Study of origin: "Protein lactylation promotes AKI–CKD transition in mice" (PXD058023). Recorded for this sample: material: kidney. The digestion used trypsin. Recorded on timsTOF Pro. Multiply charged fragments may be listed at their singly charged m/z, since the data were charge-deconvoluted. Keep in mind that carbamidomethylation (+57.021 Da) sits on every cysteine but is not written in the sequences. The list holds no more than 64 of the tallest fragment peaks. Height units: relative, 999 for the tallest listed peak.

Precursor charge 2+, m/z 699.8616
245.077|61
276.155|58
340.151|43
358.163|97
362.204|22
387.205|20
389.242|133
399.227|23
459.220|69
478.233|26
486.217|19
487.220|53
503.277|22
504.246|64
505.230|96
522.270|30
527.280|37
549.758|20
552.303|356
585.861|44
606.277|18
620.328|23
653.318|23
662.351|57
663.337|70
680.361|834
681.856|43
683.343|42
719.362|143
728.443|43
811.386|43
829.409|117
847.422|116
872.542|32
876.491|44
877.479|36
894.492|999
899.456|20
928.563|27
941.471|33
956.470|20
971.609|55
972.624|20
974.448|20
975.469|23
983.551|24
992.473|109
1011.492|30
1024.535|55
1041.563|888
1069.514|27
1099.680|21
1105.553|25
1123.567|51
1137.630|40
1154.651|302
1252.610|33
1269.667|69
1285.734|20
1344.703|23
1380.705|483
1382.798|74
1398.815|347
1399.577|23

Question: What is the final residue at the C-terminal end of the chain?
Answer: Lysine, symbol K.

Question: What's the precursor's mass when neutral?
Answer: M = (m/z − 1.00728) × 2 = 1397.709 Da.

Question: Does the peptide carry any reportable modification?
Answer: Modified: yes (hydroxyisobutyrylation on K5).

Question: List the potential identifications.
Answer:
- EDLFK[+86.0368]QYIEK 0.90

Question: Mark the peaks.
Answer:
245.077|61 [b(2)]
276.155|58 [y(2)]
340.151|43 [b(3)-18]
358.163|97 [b(3)]
362.204|22 [unassigned]
387.205|20 [unassigned]
389.242|133 [y(3)]
399.227|23 [unassigned]
459.220|69 [unassigned]
478.233|26 [unassigned]
486.217|19 [unassigned]
487.220|53 [b(4)-18]
503.277|22 [unassigned]
504.246|64 [unassigned]
505.230|96 [b(4)]
522.270|30 [unassigned]
527.280|37 [unassigned]
549.758|20 [unassigned]
552.303|356 [y(4)]
585.861|44 [unassigned]
606.277|18 [unassigned]
620.328|23 [unassigned]
653.318|23 [unassigned]
662.351|57 [y(5)-18]
663.337|70 [y(5)-17]
680.361|834 [y(5)]
681.856|43 [unassigned]
683.343|42 [unassigned]
719.362|143 [b(5)]
728.443|43 [unassigned]
811.386|43 [unassigned]
829.409|117 [b(6)-18]
847.422|116 [b(6)]
872.542|32 [unassigned]
876.491|44 [y(6)-18]
877.479|36 [unassigned]
894.492|999 [y(6)]
899.456|20 [unassigned]
928.563|27 [unassigned]
941.471|33 [unassigned]
956.470|20 [unassigned]
971.609|55 [unassigned]
972.624|20 [unassigned]
974.448|20 [unassigned]
975.469|23 [unassigned]
983.551|24 [unassigned]
992.473|109 [b(7)-18]
1011.492|30 [unassigned]
1024.535|55 [y(7)-17]
1041.563|888 [y(7)]
1069.514|27 [unassigned]
1099.680|21 [unassigned]
1105.553|25 [b(8)-18]
1123.567|51 [b(8)]
1137.630|40 [y(8)-17]
1154.651|302 [y(8)]
1252.610|33 [b(9)]
1269.667|69 [y(9)]
1285.734|20 [unassigned]
1344.703|23 [unassigned]
1380.705|483 [unassigned]
1382.798|74 [unassigned]
1398.815|347 [unassigned]
1399.577|23 [unassigned]